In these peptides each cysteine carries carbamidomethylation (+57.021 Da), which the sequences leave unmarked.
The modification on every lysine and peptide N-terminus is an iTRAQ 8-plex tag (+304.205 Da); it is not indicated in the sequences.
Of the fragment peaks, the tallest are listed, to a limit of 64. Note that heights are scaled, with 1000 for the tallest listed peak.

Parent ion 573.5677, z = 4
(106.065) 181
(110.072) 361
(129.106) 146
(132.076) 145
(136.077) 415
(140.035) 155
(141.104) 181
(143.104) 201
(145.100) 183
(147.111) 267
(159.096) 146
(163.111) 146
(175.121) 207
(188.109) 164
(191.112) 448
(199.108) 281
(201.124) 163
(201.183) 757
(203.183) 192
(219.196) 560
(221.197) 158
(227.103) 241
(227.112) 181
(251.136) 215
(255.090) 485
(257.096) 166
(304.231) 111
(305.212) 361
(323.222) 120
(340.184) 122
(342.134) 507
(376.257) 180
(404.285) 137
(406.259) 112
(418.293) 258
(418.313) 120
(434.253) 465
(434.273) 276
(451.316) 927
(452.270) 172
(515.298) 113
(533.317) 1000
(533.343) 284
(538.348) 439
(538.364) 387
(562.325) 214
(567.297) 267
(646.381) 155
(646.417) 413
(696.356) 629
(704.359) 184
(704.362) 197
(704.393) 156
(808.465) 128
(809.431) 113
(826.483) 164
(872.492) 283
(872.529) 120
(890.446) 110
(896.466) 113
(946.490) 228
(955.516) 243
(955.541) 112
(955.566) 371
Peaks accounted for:
ion	m/z
y1 +K	451.316
y2 +S	538.348
b1 +L	418.293
b2 +D	533.317
b3 +L	646.417
b5 +PE	872.492
whole tag	305.212
Best hit: LDLPELQGEPEDISK, probability 90%
Modifications: only the fixed ones | Chemical formula: C87[13C]14H167N23[15N]2O34 | Monoisotopic mass: 2290.2518 Da | Share of listed intensity explained: 22% | Cleavages seen: 6 of 14

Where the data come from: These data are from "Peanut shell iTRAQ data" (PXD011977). The sample under study is from Arachis hypogaea. Sample details: run type: fraction series; material: shell; extract: high-pH reversed-phase peptide fraction; itraq channels: mixed treatment conditions. The enzyme used for digestion was trypsin. Instrument of acquisition: TripleTOF 5600.